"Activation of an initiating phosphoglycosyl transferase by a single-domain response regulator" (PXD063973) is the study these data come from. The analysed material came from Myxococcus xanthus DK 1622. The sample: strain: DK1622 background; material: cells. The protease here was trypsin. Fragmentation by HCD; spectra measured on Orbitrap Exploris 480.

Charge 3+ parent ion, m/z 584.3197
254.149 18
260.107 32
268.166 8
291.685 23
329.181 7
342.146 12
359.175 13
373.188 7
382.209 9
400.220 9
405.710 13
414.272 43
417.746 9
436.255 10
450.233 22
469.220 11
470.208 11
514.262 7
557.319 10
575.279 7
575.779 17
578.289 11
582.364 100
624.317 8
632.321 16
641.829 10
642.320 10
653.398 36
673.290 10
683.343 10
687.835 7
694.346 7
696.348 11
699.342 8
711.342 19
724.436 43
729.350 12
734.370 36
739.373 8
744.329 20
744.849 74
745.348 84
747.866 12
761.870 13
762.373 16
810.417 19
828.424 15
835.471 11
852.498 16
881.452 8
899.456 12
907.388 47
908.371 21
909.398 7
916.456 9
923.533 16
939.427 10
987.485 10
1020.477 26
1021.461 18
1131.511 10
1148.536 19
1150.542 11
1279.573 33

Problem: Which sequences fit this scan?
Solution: ATVGAGGGASVAQAAPAPVAK
Probability correct: 0.99

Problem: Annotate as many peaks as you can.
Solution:
- 254.15: b3-H2O
- 268.17: int(APV)
- 291.69: y6^2
- 329.18: b4
- 382.21: b5-H2O
- 400.22: b5
- 414.27: y4
- 436.26: int(PAPVA)
- 514.26: b7
- 582.36: y6
- 624.32: b9-H2O
- 642.32: b9
- 653.40: y7
- 711.34: b10-H2O
- 724.44: y8
- 729.35: b10
- 810.42: b11-H2O
- 828.42: b11
- 835.47: y9-NH3
- 852.50: y9
- 881.45: b12-H2O
- 899.46: b12
- 923.53: y10

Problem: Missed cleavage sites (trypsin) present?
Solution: Zero.

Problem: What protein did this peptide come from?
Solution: Ribonucleoside-diphosphate reductase (MXAN_5057, Q1D2B1), residues 744 to 764.

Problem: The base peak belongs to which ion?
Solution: It is y6 at m/z 582.364: the last 6 residues (PAPVAK), charge 1+.